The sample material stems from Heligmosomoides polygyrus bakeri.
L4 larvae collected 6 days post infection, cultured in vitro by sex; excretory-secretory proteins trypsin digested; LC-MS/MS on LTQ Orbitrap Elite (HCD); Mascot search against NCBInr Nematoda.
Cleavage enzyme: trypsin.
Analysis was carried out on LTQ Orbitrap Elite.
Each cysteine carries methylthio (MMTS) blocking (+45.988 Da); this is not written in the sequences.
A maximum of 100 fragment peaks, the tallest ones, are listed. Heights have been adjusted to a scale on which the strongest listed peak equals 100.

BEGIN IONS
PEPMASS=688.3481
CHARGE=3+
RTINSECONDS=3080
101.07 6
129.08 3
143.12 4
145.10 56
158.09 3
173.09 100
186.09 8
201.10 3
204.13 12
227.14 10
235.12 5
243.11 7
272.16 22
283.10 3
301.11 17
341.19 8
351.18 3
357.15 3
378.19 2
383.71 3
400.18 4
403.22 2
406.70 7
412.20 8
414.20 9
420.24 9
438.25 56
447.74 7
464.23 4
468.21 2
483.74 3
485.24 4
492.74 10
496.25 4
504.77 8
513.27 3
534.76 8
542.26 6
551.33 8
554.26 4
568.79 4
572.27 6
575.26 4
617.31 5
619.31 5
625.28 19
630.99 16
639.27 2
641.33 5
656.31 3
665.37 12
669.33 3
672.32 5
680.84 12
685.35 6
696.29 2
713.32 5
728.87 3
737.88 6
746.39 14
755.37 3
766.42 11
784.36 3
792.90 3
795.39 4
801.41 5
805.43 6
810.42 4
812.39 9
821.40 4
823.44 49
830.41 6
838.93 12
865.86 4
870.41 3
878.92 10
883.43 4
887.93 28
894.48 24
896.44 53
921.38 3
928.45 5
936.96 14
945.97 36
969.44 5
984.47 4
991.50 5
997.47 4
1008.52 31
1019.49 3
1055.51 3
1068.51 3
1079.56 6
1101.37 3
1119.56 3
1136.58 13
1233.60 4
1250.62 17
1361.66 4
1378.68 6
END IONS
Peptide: TAVN[+0.9840]GQLQNGANAGTNLPHGK
Probability: 99%
Modifications: deamidation on N4
Formula: C85H139N29O31
Mass error: +1.6 ppm
Matched intensity: 78%
Cleavages seen: 18 of 20
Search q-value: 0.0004
Residues the ladder does not order: T1-A2, G20-K21
Matched peaks: 204.13 = y2 +GK; 341.19 = y3 +H; 438.25 = y4 +P; 551.33 = y5 +L; 665.37 = y6 +N; 766.42 = y7 +T; 383.71 = y7 2+; 823.44 = y8 +G; 894.48 = y9 +A; 447.74 = y9 2+; 1008.52 = y10 +N; 504.77 = y10 2+; 1079.56 = y11 +A; 1136.58 = y12 +G; 568.79 = y12 2+; 1250.62 = y13 +N; 1378.68 = y14 +Q; 746.39 = y15 2+ +L; 810.42 = y16 2+ +Q; 838.93 = y17 2+ +G; 896.44 = y18 2+ +N[+0.9840]; 945.97 = y19 2+ +V; 630.99 = y19 3+; 173.09 = b2 +TA; 272.16 = b3 +V; 572.27 = b6 +N[+0.9840]GQ; 685.35 = b7 +L; 984.47 = b10 +QNG; 1055.51 = b11 +A; 420.24 = y4-H2O; 805.43 = y8-H2O; 403.22 = y8-H2O 2+; 991.50 = y10-NH3; 496.25 = y10-NH3 2+; 1119.56 = y12-NH3; 1233.60 = y13-NH3; 1361.66 = y14-NH3; 680.84 = y14-H2O 2+; 737.88 = y15-NH3 2+; 801.41 = y16-H2O 2+; 830.41 = y17-NH3 2+; 887.93 = y18-NH3 2+; 936.96 = y19-H2O 2+; 554.26 = b6-H2O; 145.10 = a2; 158.09 = GQ-CO internal; 186.09 = GQ internal; 235.12 = PH internal; 301.11 = N[+0.9840]GQ internal; 357.15 = NGAN internal; 400.18 = VN[+0.9840]GQ internal; 414.20 = N[+0.9840]GQL internal; 101.07 = imm Q